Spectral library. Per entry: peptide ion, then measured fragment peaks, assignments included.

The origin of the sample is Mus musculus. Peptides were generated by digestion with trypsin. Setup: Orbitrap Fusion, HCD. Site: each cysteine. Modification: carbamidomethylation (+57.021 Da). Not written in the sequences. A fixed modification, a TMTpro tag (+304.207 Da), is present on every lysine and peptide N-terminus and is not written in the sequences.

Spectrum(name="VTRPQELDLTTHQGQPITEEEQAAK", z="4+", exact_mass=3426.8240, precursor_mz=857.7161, moz=[110.0715, 149.5463, 149.5559, 149.5668, 149.5769, 149.5858, 149.6044, 183.1498, 226.0826, 305.2147, 423.2229, 451.3218, 522.3597, 565.9855, 571.6595, 593.3965, 608.6713, 622.0023, 622.3541, 627.6797, 633.3544, 661.0342, 664.6931, 670.3650, 678.8963, 699.3234, 702.7172, 704.4306, 720.4185, 721.4553, 729.4213, 731.0798, 757.9379, 762.4230, 768.4221, 770.9393, 779.9442, 781.4184, 811.4372, 817.1072, 834.4701, 839.4670, 848.4716, 850.4987, 860.1216, 903.1321, 903.4724, 911.4650, 912.5034, 924.9816, 941.0112, 945.8215, 949.5220, 979.5404, 991.0458, 1005.0445, 1089.5792, 1090.2388, 1091.2512, 1108.5900, 1209.6324, 1243.7013, 1419.7653, 1581.4082], rel=[46, 18, 23, 41, 20, 11, 8, 14, 12, 11, 8, 67, 71, 14, 18, 55, 40, 9, 38, 59, 40, 39, 16, 100, 16, 9, 13, 14, 8, 21, 19, 11, 13, 11, 20, 34, 55, 10, 11, 13, 11, 16, 28, 29, 15, 14, 26, 9, 21, 10, 13, 11, 14, 20, 30, 48, 10, 9, 13, 8, 29, 14, 16, 8], assignment=["immonium H", "", "", "", "", "", "", "", "", "whole tag", "", "y1", "y2", "b12^3", "", "y3", "b13^3", "", "b8^2", "b14^3", "", "", "", "b15^3", "b9^2", "int. PITEEE", "b16^3", "y4-NH3", "b10-H2O^2", "y4", "b10^2", "", "", "", "", "b11-H2O^2", "b11^2", "", "", "b19^3", "", "b12-H2O^2", "b12^2", "y5", "b20^3", "b21^3", "b21^3 13C", "", "b13^2", "", "b14^2", "b22^3", "", "y6", "", "b15^2", "", "", "", "y7", "y8", "b8", "y10", ""])
Confidence in the match: 0.99

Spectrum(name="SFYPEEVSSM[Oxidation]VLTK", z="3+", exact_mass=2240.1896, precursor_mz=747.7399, moz=[102.0552, 120.0810, 136.0760, 149.5232, 149.5296, 149.5432, 149.5505, 149.5573, 149.5653, 149.5729, 149.5799, 149.5870, 149.5939, 149.6008, 149.6073, 149.6143, 173.4969, 187.1085, 199.1078, 201.1234, 227.1031, 229.1189, 230.1705, 235.0752, 248.0704, 259.0926, 276.0659, 293.0923, 305.2154, 322.1073, 356.1461, 388.2924, 392.2487, 404.2834, 418.3006, 451.3221, 455.2164, 464.7423, 492.7918, 529.2639, 534.3528, 539.3170, 552.3701, 578.7974, 622.3151, 646.4086, 665.4545, 674.3868, 702.3804, 705.3533, 723.3691, 759.4938, 764.5212, 858.5658, 928.4760, 949.4026, 1029.5216, 1057.5193, 1156.5905, 1165.2317, 1211.7312, 1243.6196, 1462.7467, 1582.9637], rel=[6, 5, 5, 4, 4, 7, 13, 18, 36, 12, 14, 6, 6, 4, 4, 4, 7, 4, 4, 5, 18, 4, 7, 5, 7, 4, 4, 7, 7, 5, 29, 4, 8, 4, 6, 45, 4, 9, 4, 20, 4, 23, 55, 10, 5, 14, 52, 14, 100, 4, 4, 13, 18, 12, 19, 5, 7, 41, 14, 4, 5, 8, 4, 4], assignment=["immonium E", "immonium F", "immonium Y", "", "", "", "", "", "", "", "", "", "", "", "", "", "", "int. VS", "int. PE-CO", "int. EV-CO", "int. PE", "int. EV", "", "int. SM[Oxidation]", "", "int. EE", "", "", "whole tag", "int. SSM[Oxidation]", "int. PEE", "", "b1", "", "", "y1", "int. PEEV", "", "", "", "", "b2", "y2", "", "", "", "y3", "a3", "b3", "", "", "", "y4", "", "b5", "", "a6", "b6", "b7", "", "", "b8", "", ""])
Confidence in the match: 0.99